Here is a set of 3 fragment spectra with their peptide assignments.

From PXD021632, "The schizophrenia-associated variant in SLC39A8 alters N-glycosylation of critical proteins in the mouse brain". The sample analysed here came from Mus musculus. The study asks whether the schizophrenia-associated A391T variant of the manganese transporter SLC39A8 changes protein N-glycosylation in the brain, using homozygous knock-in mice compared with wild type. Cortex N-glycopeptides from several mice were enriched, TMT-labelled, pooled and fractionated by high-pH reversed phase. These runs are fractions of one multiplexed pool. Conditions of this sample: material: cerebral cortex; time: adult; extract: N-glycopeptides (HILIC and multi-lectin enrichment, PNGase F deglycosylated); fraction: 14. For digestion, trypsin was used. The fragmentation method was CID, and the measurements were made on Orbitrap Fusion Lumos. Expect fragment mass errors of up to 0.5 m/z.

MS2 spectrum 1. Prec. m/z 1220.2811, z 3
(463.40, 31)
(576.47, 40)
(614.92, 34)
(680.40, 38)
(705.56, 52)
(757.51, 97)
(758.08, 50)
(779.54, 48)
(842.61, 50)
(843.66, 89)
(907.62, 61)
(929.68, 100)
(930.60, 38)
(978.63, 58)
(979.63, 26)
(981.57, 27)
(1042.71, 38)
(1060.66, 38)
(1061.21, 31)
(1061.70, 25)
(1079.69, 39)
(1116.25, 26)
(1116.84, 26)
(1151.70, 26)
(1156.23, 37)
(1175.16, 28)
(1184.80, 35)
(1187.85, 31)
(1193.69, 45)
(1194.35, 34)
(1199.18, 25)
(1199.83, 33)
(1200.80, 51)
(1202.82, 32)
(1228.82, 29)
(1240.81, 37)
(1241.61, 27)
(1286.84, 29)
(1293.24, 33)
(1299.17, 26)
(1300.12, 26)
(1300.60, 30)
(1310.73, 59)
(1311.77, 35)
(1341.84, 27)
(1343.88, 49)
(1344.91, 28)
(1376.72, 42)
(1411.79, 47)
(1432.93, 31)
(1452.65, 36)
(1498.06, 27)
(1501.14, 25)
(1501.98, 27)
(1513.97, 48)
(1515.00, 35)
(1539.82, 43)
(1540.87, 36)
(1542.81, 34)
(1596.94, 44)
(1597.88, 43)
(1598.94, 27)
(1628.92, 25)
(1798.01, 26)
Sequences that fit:
1) [TMT6plex]-TWYVQATC[Carbamidomethyl]ATQGTGLYDGLDWLSHELSK[TMT6plex] (prob. 99%)
Matched peaks:
(463.40, 31) [y2]
(576.47, 40) [y3]
(614.92, 34) [y8^2]
(680.40, 38) [b3]
(705.56, 52) [y4]
(757.51, 97) [y11^2]
(758.08, 50) [unassigned]
(779.54, 48) [b4]
(842.61, 50) [y5]
(843.66, 89) [unassigned]
(907.62, 61) [b5]
(929.68, 100) [y6]
(930.60, 38) [y6 iso1]
(978.63, 58) [b6]
(979.63, 26) [b6 iso1]
(981.57, 27) [y15^2]
(1042.71, 38) [y7]
(1060.66, 38) [y17^2]
(1061.21, 31) [unassigned]
(1061.70, 25) [unassigned]
(1079.69, 39) [b7]
(1116.25, 26) [unassigned]
(1116.84, 26) [unassigned]
(1151.70, 26) [unassigned]
(1156.23, 37) [unassigned]
(1175.16, 28) [y19^2]
(1184.80, 35) [unassigned]
(1187.85, 31) [unassigned]
(1193.69, 45) [unassigned]
(1194.35, 34) [unassigned]
(1199.18, 25) [unassigned]
(1199.83, 33) [unassigned]
(1200.80, 51) [unassigned]
(1202.82, 32) [unassigned]
(1228.82, 29) [y8]
(1240.81, 37) [unassigned]
(1241.61, 27) [unassigned]
(1286.84, 29) [unassigned]
(1293.24, 33) [unassigned]
(1299.17, 26) [unassigned]
(1300.12, 26) [b21-H2O^2]
(1300.60, 30) [unassigned]
(1310.73, 59) [b9]
(1311.77, 35) [b9 iso1]
(1341.84, 27) [unassigned]
(1343.88, 49) [y9]
(1344.91, 28) [y9 iso1]
(1376.72, 42) [y23^2]
(1411.79, 47) [b10]
(1432.93, 31) [unassigned]
(1452.65, 36) [unassigned]
(1498.06, 27) [unassigned]
(1501.14, 25) [unassigned]
(1501.98, 27) [unassigned]
(1513.97, 48) [y11]
(1515.00, 35) [y11 iso1]
(1539.82, 43) [b11]
(1540.87, 36) [b11 iso1]
(1542.81, 34) [unassigned]
(1596.94, 44) [b12]
(1597.88, 43) [b12 iso1]
(1598.94, 27) [unassigned]
(1628.92, 25) [y12]
(1798.01, 26) [unassigned]

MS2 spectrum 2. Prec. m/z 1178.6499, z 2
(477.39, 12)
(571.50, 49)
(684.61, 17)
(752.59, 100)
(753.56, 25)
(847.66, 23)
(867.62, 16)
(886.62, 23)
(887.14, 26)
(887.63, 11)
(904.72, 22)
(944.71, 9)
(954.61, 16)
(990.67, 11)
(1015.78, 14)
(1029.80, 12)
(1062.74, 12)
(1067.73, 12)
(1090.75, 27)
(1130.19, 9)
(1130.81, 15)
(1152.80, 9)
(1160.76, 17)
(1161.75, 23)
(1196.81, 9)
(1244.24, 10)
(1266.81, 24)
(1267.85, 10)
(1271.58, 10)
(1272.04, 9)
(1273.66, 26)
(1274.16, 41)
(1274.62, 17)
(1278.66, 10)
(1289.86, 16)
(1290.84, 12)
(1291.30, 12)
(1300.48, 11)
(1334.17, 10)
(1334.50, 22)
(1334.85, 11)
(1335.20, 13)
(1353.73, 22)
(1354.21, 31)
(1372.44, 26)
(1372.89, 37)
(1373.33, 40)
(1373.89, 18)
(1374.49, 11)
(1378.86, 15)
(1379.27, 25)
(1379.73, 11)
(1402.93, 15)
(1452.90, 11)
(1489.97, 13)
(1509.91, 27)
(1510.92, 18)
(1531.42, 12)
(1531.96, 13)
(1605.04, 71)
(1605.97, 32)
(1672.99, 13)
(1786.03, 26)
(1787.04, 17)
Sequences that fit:
1) [TMT6plex]-LLDLYGWAQLSDTYVTLR (prob. 90%)
Matched peaks:
(477.39, 12) [unassigned]
(571.50, 49) [b3]
(684.61, 17) [b4]
(752.59, 100) [y6]
(753.56, 25) [y6 iso1]
(847.66, 23) [b5]
(867.62, 16) [y7]
(886.62, 23) [b6-H2O]
(887.14, 26) [unassigned]
(887.63, 11) [unassigned]
(904.72, 22) [b6]
(944.71, 9) [unassigned]
(954.61, 16) [y8]
(990.67, 11) [unassigned]
(1015.78, 14) [unassigned]
(1029.80, 12) [unassigned]
(1062.74, 12) [a7]
(1067.73, 12) [y9]
(1090.75, 27) [b7]
(1130.19, 9) [unassigned]
(1130.81, 15) [unassigned]
(1152.80, 9) [unassigned]
(1160.76, 17) [unassigned]
(1161.75, 23) [b8]
(1196.81, 9) [unassigned]
(1244.24, 10) [unassigned]
(1266.81, 24) [y11]
(1267.85, 10) [y11 iso1]
(1271.58, 10) [unassigned]
(1272.04, 9) [unassigned]
(1273.66, 26) [unassigned]
(1274.16, 41) [unassigned]
(1274.62, 17) [unassigned]
(1278.66, 10) [unassigned]
(1289.86, 16) [b9]
(1290.84, 12) [b9 iso1]
(1291.30, 12) [unassigned]
(1300.48, 11) [unassigned]
(1334.17, 10) [unassigned]
(1334.50, 22) [unassigned]
(1334.85, 11) [unassigned]
(1335.20, 13) [unassigned]
(1353.73, 22) [unassigned]
(1354.21, 31) [unassigned]
(1372.44, 26) [unassigned]
(1372.89, 37) [unassigned]
(1373.33, 40) [unassigned]
(1373.89, 18) [unassigned]
(1374.49, 11) [unassigned]
(1378.86, 15) [unassigned]
(1379.27, 25) [unassigned]
(1379.73, 11) [unassigned]
(1402.93, 15) [b10]
(1452.90, 11) [y12]
(1489.97, 13) [b11]
(1509.91, 27) [y13]
(1510.92, 18) [y13 iso1]
(1531.42, 12) [unassigned]
(1531.96, 13) [unassigned]
(1605.04, 71) [b12]
(1605.97, 32) [b12 iso1]
(1672.99, 13) [y14]
(1786.03, 26) [y15]
(1787.04, 17) [y15 iso1]

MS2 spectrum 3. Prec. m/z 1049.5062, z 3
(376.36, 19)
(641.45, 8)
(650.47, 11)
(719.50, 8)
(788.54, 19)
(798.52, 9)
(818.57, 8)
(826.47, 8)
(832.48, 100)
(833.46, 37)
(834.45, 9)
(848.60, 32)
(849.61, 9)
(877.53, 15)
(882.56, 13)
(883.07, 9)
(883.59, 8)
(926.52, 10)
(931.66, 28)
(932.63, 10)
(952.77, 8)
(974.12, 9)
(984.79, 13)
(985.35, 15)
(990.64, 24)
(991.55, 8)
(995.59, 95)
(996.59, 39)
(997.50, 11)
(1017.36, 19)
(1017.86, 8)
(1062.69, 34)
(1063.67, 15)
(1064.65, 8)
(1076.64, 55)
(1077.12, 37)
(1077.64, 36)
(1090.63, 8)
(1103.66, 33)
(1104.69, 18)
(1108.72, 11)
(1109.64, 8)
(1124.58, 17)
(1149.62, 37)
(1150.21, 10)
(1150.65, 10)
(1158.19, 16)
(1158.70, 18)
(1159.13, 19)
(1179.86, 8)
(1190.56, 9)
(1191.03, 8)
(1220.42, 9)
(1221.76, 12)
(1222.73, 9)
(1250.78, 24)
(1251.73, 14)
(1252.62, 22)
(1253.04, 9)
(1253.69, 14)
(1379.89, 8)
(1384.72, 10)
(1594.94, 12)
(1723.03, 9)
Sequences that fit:
1) [TMT6plex]-FLC[Carbamidomethyl]PAIMSPSLFGLMQEYPDEQTSR (prob. 90%)
Matched peaks:
(376.36, 19) [unassigned]
(641.45, 8) [unassigned]
(650.47, 11) [b3]
(719.50, 8) [a4]
(788.54, 19) [b12-H2O^2]
(798.52, 9) [unassigned]
(818.57, 8) [b5]
(826.47, 8) [unassigned]
(832.48, 100) [y7]
(833.46, 37) [y7 iso1]
(834.45, 9) [unassigned]
(848.60, 32) [unassigned]
(849.61, 9) [unassigned]
(877.53, 15) [unassigned]
(882.56, 13) [b14^2]
(883.07, 9) [unassigned]
(883.59, 8) [unassigned]
(926.52, 10) [unassigned]
(931.66, 28) [b6]
(932.63, 10) [b6 iso1]
(952.77, 8) [unassigned]
(974.12, 9) [unassigned]
(984.79, 13) [unassigned]
(985.35, 15) [unassigned]
(990.64, 24) [y17-H2O^2]
(991.55, 8) [unassigned]
(995.59, 95) [y8]
(996.59, 39) [y8 iso1]
(997.50, 11) [unassigned]
(1017.36, 19) [unassigned]
(1017.86, 8) [unassigned]
(1062.69, 34) [b7]
(1063.67, 15) [b7 iso1]
(1064.65, 8) [unassigned]
(1076.64, 55) [b17^2]
(1077.12, 37) [unassigned]
(1077.64, 36) [unassigned]
(1090.63, 8) [unassigned]
(1103.66, 33) [unassigned]
(1104.69, 18) [unassigned]
(1108.72, 11) [y19^2]
(1109.64, 8) [unassigned]
(1124.58, 17) [y9]
(1149.62, 37) [b8]
(1150.21, 10) [unassigned]
(1150.65, 10) [unassigned]
(1158.19, 16) [b18^2]
(1158.70, 18) [unassigned]
(1159.13, 19) [unassigned]
(1179.86, 8) [unassigned]
(1190.56, 9) [unassigned]
(1191.03, 8) [unassigned]
(1220.42, 9) [unassigned]
(1221.76, 12) [unassigned]
(1222.73, 9) [unassigned]
(1250.78, 24) [unassigned]
(1251.73, 14) [unassigned]
(1252.62, 22) [y10]
(1253.04, 9) [unassigned]
(1253.69, 14) [unassigned]
(1379.89, 8) [unassigned]
(1384.72, 10) [unassigned]
(1594.94, 12) [unassigned]
(1723.03, 9) [unassigned]